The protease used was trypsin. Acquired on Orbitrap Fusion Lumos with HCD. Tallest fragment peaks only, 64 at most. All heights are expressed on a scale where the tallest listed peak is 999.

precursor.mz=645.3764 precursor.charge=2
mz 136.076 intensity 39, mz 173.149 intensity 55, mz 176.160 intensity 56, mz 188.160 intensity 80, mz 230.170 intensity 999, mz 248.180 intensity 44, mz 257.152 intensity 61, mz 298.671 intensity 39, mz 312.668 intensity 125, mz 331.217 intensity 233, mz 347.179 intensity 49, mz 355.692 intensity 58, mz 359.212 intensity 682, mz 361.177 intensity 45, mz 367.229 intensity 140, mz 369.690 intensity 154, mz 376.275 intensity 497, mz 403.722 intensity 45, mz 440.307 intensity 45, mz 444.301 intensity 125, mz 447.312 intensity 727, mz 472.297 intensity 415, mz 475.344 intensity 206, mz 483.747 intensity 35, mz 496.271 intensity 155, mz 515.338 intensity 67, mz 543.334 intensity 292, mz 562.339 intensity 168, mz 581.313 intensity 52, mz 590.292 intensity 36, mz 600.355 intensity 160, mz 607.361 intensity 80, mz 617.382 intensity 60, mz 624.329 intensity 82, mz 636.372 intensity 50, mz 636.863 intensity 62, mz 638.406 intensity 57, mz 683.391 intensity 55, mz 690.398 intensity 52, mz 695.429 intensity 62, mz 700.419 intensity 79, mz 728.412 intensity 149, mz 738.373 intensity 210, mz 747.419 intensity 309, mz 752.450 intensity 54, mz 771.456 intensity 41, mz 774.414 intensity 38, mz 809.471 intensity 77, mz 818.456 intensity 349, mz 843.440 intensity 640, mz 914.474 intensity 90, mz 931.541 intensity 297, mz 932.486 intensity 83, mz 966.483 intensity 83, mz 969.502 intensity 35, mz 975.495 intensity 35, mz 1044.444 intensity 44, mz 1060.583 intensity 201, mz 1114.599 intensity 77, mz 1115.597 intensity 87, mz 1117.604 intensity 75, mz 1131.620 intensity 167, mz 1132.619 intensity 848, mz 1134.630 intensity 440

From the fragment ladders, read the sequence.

Precursor at m/z 645.3764 and 2+, hence neutral mass 1288.738 Da.

y series from the C-terminal end, starting value H2O + H+ (19.018):
y1 376.275: +357.257 = K(+229.16)
y2 447.312: +71.037 = A
y3 562.339: +115.027 = D
y4 690.398: +128.059 = Q
y5 747.419: +57.021 = G
y6 818.456: +71.037 = A
y7 931.541: +113.085 = L/I
Going from the last y ion to the whole peptide (MH+): 358.20 = E with the terminal +229.16

b ladder, read from the N-terminal end, beginning with a proton (1.007):
b1 359.212: +358.205 = E with the terminal +229.16
b2 472.297: +113.085 = L/I
b3 543.334: +71.037 = A
b4 600.355: +57.021 = G
b5 728.412: +128.057 = Q
b6 843.440: +115.028 = D
b7 914.474: +71.034 = A
Last b -> MH+ - H2O (whole peptide): 357.26 = K(+229.16)

Match: [+229.1629]-ELAGQDAK[+229.1629], calculated mass 1288.739 Da. Caveat: nothing in these steps tells L from I.

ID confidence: 0.99
Annotated peaks: intact tag 230.170 | a1 331.217 | b1 359.212 | y1 376.275 | a2 444.301 | y2 447.312 | b2 472.297 | a3 515.338 | b3 543.334 | y3 562.339 | b4 600.355 | parent-H2O 2+ 636.372 | parent-NH3 2+ 636.863 | y4 690.398 | a5 700.419 | b5 728.412 | y5 747.419 | y6 818.456 | b6 843.440 | b7 914.474 | y7 931.541
Likely co-fragmented peptide: [+229.1629]-HEQNIDC[+57.0215]GGGYVK[+229.1629] (3+, m/z 645.66): y2 475.344 | b2 496.271 | b3 624.329 | y3 638.406 | y4 695.429 | b4 738.373 | y5 752.450 | y6 809.471 | b6 966.483 | y7 969.502